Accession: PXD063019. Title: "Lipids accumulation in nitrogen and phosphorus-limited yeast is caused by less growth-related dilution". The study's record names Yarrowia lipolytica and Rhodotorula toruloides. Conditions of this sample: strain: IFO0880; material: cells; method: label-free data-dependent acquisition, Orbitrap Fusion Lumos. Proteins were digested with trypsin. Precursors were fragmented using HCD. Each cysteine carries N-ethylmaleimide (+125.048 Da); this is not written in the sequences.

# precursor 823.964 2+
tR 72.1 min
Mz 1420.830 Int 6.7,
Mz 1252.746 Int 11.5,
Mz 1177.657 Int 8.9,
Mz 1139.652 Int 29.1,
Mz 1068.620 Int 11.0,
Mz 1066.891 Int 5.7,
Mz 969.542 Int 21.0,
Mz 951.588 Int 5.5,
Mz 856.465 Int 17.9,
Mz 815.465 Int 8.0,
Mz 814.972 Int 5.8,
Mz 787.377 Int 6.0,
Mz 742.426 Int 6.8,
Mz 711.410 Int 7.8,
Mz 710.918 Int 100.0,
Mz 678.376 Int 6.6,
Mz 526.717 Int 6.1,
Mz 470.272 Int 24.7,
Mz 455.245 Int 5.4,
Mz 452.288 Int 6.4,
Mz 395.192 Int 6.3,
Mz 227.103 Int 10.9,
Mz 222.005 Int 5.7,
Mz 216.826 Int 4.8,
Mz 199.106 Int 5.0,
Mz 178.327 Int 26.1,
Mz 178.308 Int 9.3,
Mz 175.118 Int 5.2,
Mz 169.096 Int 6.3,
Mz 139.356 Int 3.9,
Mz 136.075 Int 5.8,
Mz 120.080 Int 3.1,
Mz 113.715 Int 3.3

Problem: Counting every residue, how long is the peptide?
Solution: 16 residues in total.

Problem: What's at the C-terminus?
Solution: R = arginine.

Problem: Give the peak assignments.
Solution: {"int PA": 169.096, "y1": 175.118, "a2": 199.106, "b2": 227.103, "b4": 395.192, "int PAIAV": 452.288, "y4": 470.272, "b7": 678.376, "y14 2+": 710.918, "y7": 742.426, "y8": 856.465, "y9": 969.542, "y10": 1068.620, "y11": 1139.652, "b12": 1177.657, "y12": 1252.746, "y14": 1420.830}

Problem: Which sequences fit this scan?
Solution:
- PEPAIAVLNGSKPPTR | very high, 99%